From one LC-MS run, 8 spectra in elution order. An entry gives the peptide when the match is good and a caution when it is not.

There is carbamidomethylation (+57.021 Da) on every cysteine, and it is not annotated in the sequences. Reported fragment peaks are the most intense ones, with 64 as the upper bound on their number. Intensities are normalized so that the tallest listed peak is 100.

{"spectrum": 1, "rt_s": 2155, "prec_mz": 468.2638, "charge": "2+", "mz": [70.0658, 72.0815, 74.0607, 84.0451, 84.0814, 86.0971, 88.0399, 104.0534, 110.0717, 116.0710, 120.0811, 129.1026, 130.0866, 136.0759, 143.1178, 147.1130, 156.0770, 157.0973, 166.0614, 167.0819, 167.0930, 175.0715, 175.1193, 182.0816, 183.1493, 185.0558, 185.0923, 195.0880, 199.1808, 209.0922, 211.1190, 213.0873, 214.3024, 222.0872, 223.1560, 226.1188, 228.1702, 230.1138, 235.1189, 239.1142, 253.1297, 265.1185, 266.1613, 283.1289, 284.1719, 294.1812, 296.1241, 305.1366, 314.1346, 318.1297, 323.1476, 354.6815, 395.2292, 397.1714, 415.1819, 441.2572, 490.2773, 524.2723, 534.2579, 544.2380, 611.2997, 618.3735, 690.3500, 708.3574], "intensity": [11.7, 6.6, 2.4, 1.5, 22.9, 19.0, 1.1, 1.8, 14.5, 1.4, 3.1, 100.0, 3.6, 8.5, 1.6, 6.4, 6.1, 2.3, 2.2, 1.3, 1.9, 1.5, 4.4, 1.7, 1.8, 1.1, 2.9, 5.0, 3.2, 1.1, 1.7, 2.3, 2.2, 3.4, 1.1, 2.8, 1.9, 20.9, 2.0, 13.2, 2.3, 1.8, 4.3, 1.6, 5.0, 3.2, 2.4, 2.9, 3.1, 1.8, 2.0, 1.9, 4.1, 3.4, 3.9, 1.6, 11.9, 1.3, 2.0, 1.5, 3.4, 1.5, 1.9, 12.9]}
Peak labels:
* 147.1130 = y1+ +K
* 294.1812 = y2+ +F
* 395.2292 = y3+ +T
* 524.2723 = y4+ +E
* 611.2997 = y5+ +S
* 708.3574 = y6+ +P
* 354.6815 = y6++
* 228.1702 = b2+ +VK
* 129.1026 = y1-H2O+
* 130.0866 = y1-NH3+
* 690.3500 = y6-H2O+
* 70.0658 = immonium P
* 72.0815 = immonium V
* 74.0607 = immonium T
* 84.0451 = immonium E-H2O
* 84.0814 = immonium K-NH3
* 120.0811 = immonium F
Proposed peptide: VKPSETFK
Estimated confidence: very likely, 95%
Matched intensity: 50% | Source protein: Chaperone protein DnaJ (dnaJ, P45555) | Protein positions: 259-266 | Measured neutral mass: 934.513 Da

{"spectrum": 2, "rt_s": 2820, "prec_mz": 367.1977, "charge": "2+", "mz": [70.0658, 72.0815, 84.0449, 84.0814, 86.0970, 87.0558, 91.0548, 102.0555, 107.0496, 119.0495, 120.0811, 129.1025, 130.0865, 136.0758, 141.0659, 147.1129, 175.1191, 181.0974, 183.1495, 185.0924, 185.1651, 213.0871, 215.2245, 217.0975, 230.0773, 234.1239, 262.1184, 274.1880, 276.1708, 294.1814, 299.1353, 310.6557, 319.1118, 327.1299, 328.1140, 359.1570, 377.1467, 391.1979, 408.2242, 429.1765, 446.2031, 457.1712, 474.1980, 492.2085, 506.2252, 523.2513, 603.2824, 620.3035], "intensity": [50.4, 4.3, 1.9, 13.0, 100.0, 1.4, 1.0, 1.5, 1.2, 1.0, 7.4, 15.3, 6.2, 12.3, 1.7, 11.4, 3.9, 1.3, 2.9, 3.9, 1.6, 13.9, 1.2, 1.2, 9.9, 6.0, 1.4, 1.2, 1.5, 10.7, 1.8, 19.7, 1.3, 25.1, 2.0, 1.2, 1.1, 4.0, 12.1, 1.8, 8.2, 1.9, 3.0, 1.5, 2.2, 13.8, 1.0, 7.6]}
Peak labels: nothing assigned
Proposed peptide: unidentified
Measured neutral mass: 732.381 Da

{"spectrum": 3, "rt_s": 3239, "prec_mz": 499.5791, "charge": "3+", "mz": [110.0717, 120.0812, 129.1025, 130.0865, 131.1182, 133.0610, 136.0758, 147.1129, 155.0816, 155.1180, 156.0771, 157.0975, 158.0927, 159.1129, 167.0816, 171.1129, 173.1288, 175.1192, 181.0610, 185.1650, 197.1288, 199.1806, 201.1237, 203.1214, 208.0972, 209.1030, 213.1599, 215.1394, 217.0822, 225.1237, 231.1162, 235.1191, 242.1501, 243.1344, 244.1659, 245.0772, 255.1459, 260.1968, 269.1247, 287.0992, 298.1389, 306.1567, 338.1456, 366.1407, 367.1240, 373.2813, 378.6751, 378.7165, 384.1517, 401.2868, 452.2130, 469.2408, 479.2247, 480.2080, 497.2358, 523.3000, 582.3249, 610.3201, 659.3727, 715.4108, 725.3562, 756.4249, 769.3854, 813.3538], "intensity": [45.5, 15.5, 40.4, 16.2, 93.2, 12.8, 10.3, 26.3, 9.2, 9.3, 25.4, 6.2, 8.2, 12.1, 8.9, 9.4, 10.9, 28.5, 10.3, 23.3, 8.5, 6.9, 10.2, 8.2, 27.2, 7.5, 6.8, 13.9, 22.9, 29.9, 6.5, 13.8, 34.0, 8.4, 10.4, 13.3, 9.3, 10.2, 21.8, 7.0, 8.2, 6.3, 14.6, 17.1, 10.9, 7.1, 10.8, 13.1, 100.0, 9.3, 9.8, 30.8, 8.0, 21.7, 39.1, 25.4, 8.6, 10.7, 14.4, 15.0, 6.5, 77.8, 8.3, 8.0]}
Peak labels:
* 147.1129 = y1+ +K
* 523.3000 = y5+
* 725.3562 = y7+ +SD
* 245.0772 = b2+ +DE
* 129.1025 = y1-H2O+
* 130.0865 = y1-NH3+
* 201.1237 = y2-NH3+
* 217.0822 = a2+
* 110.0717 = immonium H
Proposed peptide: DEDSIVISDPHAAK
Estimated confidence: likely, 65%
Measured neutral mass: 1495.715 Da

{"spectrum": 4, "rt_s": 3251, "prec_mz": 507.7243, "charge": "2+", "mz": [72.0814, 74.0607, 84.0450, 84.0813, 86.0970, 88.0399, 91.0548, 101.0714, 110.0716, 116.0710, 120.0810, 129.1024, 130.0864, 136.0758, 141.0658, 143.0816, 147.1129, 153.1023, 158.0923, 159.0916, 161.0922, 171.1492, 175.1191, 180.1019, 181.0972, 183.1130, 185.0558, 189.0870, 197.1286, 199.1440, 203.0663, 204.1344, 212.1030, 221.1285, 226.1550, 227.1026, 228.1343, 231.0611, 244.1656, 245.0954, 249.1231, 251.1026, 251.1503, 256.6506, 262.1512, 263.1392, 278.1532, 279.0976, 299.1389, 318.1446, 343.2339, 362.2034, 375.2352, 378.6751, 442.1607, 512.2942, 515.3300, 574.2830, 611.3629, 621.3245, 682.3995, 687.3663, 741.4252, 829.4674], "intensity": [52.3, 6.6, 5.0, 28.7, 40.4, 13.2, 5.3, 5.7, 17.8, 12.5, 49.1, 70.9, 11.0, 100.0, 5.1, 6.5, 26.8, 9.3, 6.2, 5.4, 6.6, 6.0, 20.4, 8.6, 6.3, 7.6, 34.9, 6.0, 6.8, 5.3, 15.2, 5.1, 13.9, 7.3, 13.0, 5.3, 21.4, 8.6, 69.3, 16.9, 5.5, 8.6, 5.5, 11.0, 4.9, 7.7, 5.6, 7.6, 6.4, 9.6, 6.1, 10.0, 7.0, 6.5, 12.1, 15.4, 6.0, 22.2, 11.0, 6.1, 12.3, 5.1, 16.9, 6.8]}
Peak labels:
* 147.1129 = y1+ +K
* 244.1656 = y2+ +P
* 343.2339 = y3+ +V
* 621.3245 = y5+ +YD
* 231.0611 = b2+ +DD
* 129.1024 = y1-H2O+
* 130.0864 = y1-NH3+
* 226.1550 = y2-H2O+
* 88.0399 = a1+
* 203.0663 = a2+
* 442.1607 = int DYY
* 72.0814 = immonium V
* 84.0813 = immonium K-NH3
* 136.0758 = immonium Y
Proposed peptide: DDYYDVPK
Estimated confidence: likely, 80%
Measured neutral mass: 1013.434 Da

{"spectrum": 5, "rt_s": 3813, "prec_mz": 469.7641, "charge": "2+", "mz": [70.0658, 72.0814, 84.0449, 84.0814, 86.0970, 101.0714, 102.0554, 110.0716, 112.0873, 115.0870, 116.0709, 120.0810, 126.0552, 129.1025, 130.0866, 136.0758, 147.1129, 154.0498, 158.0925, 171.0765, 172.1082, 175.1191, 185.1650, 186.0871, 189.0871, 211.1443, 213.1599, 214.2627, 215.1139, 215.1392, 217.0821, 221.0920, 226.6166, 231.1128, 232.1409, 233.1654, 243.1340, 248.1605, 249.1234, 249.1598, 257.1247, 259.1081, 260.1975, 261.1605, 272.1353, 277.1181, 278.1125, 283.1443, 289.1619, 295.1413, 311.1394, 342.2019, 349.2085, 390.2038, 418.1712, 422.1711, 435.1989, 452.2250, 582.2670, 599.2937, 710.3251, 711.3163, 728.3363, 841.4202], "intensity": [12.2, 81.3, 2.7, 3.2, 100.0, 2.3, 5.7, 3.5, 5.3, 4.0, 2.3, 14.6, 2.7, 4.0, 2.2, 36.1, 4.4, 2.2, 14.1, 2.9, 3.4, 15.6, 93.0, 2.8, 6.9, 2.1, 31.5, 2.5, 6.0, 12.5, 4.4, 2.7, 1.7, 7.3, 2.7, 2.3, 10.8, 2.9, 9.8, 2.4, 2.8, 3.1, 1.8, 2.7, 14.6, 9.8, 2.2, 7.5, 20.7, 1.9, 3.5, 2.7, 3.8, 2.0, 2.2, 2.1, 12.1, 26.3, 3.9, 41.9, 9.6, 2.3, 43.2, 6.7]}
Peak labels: nothing assigned
Proposed peptide: no peptide assigned
Measured neutral mass: 937.514 Da
Part of the spectrum fits: VLEFYGGR, 2+, precursor 470.75. Ions: y1+ 175.1191, b2+ 213.1599, y2+ 232.1409, y3+ 289.1619, b3+ 342.2019, y4+ 452.2250, y5+ 599.2937, y6+ 728.3363, y7+ 841.4202

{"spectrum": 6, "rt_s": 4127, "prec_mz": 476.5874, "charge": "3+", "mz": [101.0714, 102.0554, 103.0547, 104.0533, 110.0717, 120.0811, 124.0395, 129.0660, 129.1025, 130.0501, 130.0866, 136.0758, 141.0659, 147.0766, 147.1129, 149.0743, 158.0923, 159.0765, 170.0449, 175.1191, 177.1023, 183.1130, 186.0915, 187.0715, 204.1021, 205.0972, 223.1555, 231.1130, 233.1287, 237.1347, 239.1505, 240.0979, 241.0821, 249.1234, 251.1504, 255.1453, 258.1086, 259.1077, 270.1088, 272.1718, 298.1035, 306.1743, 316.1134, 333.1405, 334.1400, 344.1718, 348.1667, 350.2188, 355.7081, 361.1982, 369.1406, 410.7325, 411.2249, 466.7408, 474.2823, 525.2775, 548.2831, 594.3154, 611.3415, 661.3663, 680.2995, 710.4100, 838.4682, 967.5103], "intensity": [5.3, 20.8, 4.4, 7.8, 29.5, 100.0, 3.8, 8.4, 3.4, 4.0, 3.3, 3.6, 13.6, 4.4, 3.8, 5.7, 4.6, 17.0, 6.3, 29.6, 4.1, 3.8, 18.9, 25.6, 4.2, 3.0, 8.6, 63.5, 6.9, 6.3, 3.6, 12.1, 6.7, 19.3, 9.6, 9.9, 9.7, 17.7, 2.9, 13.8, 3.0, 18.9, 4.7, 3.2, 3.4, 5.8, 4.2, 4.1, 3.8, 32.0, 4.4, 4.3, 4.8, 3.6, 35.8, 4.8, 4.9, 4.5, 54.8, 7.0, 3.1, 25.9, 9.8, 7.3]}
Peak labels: nothing assigned
Proposed peptide: none found
Measured neutral mass: 1426.740 Da
Part of the spectrum fits: EFGEEQVHIWR, 3+, precursor 477.23. Ions: y1+ 175.1191, b3+ 334.1400, y2+ 361.1982, y3+ 474.2823, y4+ 611.3415, y5+ 710.4100, y6+ 838.4682, y7+ 967.5103

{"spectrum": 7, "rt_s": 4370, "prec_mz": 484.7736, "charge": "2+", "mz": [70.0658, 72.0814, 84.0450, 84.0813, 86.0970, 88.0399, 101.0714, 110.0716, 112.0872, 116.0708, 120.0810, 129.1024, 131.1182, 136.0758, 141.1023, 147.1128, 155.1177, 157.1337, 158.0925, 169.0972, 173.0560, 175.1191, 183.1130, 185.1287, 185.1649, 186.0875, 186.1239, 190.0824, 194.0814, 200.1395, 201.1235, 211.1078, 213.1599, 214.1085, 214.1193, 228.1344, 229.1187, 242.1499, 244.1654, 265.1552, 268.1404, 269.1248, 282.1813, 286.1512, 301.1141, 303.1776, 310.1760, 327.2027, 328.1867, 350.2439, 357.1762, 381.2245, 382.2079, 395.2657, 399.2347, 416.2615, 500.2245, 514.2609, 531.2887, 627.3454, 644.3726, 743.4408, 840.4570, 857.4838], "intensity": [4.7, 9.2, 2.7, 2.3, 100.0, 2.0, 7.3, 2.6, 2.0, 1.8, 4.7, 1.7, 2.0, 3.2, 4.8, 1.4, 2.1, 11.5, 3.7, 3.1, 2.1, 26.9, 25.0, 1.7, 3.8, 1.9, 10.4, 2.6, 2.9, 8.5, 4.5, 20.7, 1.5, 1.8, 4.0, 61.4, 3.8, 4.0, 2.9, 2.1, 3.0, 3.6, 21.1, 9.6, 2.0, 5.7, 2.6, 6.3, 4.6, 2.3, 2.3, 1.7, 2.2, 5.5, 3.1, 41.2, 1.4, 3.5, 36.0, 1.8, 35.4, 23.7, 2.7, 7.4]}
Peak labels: nothing assigned
Proposed peptide: unknown
Measured neutral mass: 967.533 Da

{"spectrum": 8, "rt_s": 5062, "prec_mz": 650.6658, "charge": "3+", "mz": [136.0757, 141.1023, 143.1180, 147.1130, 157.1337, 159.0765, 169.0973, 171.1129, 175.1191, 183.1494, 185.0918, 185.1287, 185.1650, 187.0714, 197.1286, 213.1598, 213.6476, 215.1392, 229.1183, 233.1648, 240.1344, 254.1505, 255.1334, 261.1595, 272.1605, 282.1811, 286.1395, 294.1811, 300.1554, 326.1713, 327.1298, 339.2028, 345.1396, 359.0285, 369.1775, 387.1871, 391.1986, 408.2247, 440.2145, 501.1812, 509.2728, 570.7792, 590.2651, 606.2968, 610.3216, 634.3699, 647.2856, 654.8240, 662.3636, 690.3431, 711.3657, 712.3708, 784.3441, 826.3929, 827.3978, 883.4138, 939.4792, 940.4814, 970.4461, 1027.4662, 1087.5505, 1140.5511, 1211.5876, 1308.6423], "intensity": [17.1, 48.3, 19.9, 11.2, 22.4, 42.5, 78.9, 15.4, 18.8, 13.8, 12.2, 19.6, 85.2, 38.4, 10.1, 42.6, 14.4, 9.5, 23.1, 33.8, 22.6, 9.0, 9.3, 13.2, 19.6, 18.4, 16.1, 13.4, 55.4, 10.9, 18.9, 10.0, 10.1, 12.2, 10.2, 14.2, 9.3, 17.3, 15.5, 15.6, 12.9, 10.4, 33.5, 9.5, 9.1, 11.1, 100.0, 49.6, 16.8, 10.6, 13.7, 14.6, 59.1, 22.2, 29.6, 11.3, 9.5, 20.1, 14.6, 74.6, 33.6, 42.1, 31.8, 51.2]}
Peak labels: nothing assigned
Proposed peptide: unknown
Measured neutral mass: 1948.976 Da

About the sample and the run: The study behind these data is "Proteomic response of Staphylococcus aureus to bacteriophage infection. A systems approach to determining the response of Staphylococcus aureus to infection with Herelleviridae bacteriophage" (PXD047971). Origin (species): Staphylococcus aureus. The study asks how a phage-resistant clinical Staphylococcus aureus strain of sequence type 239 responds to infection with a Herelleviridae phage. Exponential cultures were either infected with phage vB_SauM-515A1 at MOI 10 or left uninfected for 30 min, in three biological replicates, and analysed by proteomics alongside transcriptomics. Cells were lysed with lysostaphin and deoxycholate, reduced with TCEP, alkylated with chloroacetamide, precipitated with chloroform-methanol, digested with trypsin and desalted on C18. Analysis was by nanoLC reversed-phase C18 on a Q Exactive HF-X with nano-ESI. Conditions of this sample: strain: SA191REV (sequence type 239); material: cells; medium: LB. The proteins underwent trypsin digestion.